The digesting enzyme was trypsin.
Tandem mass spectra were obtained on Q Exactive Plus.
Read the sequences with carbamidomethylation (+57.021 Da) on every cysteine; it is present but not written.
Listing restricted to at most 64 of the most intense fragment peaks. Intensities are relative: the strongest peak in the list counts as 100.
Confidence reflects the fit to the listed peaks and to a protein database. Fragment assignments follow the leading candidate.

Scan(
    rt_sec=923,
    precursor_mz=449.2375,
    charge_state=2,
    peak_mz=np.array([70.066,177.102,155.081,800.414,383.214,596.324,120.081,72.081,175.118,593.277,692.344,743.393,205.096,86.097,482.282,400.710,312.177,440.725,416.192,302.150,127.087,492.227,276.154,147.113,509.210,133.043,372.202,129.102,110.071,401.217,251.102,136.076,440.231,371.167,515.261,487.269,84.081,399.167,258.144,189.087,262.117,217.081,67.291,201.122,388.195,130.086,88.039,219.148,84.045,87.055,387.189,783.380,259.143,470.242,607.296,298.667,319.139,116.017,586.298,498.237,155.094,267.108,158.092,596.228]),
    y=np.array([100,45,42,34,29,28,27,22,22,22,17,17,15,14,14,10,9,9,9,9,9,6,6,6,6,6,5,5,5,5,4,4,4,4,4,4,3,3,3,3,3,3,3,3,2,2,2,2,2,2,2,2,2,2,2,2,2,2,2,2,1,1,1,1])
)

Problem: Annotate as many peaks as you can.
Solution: 175.118 -> y1 | 312.177 -> y2 | 383.214 -> y3 | 482.282 -> y4 | 596.324 -> y5 | 298.667 -> y5²⁺ | 743.393 -> y6 | 372.202 -> y6²⁺ | 800.414 -> y7 | 400.710 -> y7²⁺ | 155.081 -> b2 | 302.150 -> b3 | 416.192 -> b4 | 515.261 -> b5 | 586.298 -> b6 | 158.092 -> y1-NH3 | 783.380 -> y7-NH3 | 399.167 -> b4-NH3 | 498.237 -> b5-NH3 | 127.087 -> a2 | 388.195 -> a4 | 440.231 -> precursor-H2O²⁺ | 440.725 -> precursor-NH3²⁺ | 177.102 -> internal GF-CO | 205.096 -> internal GF | 262.117 -> internal FN | 319.139 -> internal GFN | 70.066 -> Imm-P | 72.081 -> Imm-V | 87.055 -> Imm-N | 110.071 -> Imm-H | 120.081 -> Imm-F

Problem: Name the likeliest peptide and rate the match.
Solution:
#1 PGFNVAHR 99%

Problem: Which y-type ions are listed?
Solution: y1, y2, y3, y4, y5, y6 and y7.